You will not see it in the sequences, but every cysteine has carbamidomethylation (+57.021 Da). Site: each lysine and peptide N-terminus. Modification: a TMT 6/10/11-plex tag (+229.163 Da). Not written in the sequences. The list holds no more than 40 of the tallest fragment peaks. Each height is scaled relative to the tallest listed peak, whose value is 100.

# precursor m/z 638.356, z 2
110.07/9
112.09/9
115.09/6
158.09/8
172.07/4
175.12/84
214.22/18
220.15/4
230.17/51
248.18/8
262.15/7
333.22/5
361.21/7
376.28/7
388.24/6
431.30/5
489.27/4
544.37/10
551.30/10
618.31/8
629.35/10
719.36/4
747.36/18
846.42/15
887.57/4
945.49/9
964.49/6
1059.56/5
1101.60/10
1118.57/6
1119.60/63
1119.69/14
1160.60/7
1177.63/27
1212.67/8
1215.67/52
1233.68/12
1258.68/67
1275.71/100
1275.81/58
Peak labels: 175.12 (y1); 361.21 (b1); 489.27 (b2); 618.31 (b3); 747.36 (b4); 846.42 (b5); 945.49 (b6); 1101.60 (b7); 551.30 (b7(2+)); 158.09 (y1-17); 333.22 (a1); 719.36 (a4); 629.35 (precursor-18(2+)); 1275.71 (precursor); 112.09 (imm. R-17); 230.17 (whole tag)
Likeliest peptide: MQEEVVRR, 99%
Chemical formula: C50[13C]4H95N16[15N]O16S
Intensity explained: 46%
Protein match: Plectin (PLEC, Q15149)
Location: 1534-1541
Organism: Homo sapiens

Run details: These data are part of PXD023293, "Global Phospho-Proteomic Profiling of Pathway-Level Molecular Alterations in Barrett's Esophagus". Sample origin: Homo sapiens. enzyme=trypsin. The mass spectrometer used for acquisition was Q Exactive HF-X. Where isotope peaks gave a fragment's charge, it was converted to its singly charged m/z.